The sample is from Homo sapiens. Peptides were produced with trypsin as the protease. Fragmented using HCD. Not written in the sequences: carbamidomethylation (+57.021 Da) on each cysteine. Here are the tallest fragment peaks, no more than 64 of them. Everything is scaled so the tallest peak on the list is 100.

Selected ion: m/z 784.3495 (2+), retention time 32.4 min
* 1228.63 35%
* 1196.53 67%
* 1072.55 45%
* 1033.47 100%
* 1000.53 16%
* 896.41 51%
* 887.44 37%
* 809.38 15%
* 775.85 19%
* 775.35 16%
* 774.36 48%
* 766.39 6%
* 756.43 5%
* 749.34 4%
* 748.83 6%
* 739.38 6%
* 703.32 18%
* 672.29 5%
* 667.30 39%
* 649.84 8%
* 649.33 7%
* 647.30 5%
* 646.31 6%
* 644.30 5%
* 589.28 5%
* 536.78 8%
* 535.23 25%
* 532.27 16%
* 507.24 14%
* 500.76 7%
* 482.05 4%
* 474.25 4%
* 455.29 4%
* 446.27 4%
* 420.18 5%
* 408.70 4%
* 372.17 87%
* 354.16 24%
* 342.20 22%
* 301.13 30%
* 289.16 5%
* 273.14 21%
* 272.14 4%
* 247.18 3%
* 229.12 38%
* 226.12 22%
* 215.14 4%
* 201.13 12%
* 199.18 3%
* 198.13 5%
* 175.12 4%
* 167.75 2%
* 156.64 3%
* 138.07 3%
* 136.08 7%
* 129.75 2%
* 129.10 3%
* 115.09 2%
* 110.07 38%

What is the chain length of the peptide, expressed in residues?
It has 12 residues.

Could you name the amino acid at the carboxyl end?
Arginine, symbol R.

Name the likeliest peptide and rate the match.
- AYHYHSYNGWNR	secure

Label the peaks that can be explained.
1033.47,y8
372.17,b3
1196.53,y9
896.41,y7
667.30,y10^2
110.07,immonium H
301.13,internal-YH
535.23,b4
354.16,b3-H2O
273.14,internal-YH-CO
775.85,precursor-NH3^2
775.35,precursor-H2O^2
532.27,y4
809.38,y6
507.24,a4
136.08,immonium Y
646.31,y5
748.83,y11^2
644.30,a5
672.29,b5
289.16,y2
272.14,y2-NH3
175.12,y1

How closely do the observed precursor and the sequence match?
Using the theoretical m/z of 784.3449, one obtains an error of +5.9 ppm.

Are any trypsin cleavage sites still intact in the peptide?
Count: 0.